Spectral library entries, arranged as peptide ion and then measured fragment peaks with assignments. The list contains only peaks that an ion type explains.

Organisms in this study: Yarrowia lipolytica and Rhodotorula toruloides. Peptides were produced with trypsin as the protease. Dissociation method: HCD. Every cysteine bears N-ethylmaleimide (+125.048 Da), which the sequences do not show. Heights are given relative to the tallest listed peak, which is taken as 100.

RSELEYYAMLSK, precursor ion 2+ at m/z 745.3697
1143.512=100.0%(b9) 1012.472=76.9%(b8) 1256.596=59.4%(b10)
234.144=51.8%(y2) 1343.627=31.2%(b11) 1228.600=28.2%(y10-H2O)
736.366=27.6%(prec-H2O++) 506.741=26.1%(b8++) 941.435=25.8%(b7)
778.372=23.8%(b6) 347.229=23.5%(y3) 1115.517=20.2%(a9)
147.112=18.4%(y1) 736.859=17.2%(prec-NH3++) 471.222=15.9%(b7++)
129.102=15.9%(y1-H2O) 136.075=14.8%(immonium Y) 615.310=12.4%(b5)
478.269=12.2%(y4) 216.134=11.4%(y2-H2O) 984.478=8.8%(a8)
130.086=7.8%(y1-NH3) 1315.630=6.8%(y11-H2O) 549.307=6.2%(y5)
672.318=5.6%(b11++) 913.445=5.2%(a7) 712.367=4.6%(y6)
373.183=4.5%(b3) 875.430=4.4%(y7) 572.261=4.4%(b9++)
1325.620=3.6%(b11-H2O) 1333.635=3.4%(y11) 1126.486=3.3%(b9-NH3)
995.447=2.9%(b8-NH3) 1117.562=2.5%(y9) 329.218=2.4%(y3-H2O)
628.801=2.2%(b10++) 201.123=2.2%(int LS) 389.689=1.7%(b6++)
1004.475=1.6%(y8) 486.267=1.6%(b4) 332.162=1.4%(int MLS)
Match confidence: very strong

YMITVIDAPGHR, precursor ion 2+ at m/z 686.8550
765.405=100.0%(y7) 965.522=97.6%(y9) 295.112=66.0%(b2)
267.117=59.4%(a2) 652.320=53.9%(y6) 537.292=50.2%(y5)
864.473=46.5%(y8) 1078.605=42.1%(y10) 466.254=30.5%(y4)
491.234=17.4%(b4-H2O) 590.305=16.8%(b5-H2O) 408.197=13.8%(b3)
539.812=11.7%(y10++) 509.246=10.3%(b4) 346.181=8.8%(int MIT)
136.076=7.2%(immonium Y) 483.266=7.1%(y9++) 328.169=6.3%(int MIT-H2O)
215.139=6.2%(int IT) 197.128=5.1%(int IT-H2O) 175.118=4.7%(y1)
Match confidence: very strong

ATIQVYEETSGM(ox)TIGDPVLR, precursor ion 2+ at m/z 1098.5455
484.323=100.0%(y4) 656.373=37.9%(y6) 242.149=26.6%(int IQ)
414.234=23.5%(b4) 268.165=22.6%(b3-H2O) 1263.641=21.4%(y12 13C)
1074.560=20.5%(y10) 513.299=16.4%(b5) 175.118=16.2%(y1)
1262.635=16.1%(y12) 1161.590=14.4%(y11) 1520.729=13.3%(y14)
1683.773=13.2%(y15) 871.503=9.7%(y8 13C) 870.507=9.2%(y8)
228.133=9.2%(int QV) 495.294=8.1%(b5-H2O) 769.458=7.9%(y7)
1199.657=7.5%(y12-CH4SO 13C) 1017.527=7.2%(y9) 288.202=7.0%(y2)
1198.645=5.9%(y12-CH4SO) 599.347=5.8%(y5) 947.461=5.5%(y17-NH3++)
1410.618=5.3%(b13-NH3) 343.197=5.1%(int TIQ) 935.448=4.9%(b8 13C)
934.448=4.2%(b8) 659.345=3.9%(b6-NH3) 200.138=3.5%(int QV-CO)
173.091=3.4%(b2)
Match confidence: very strong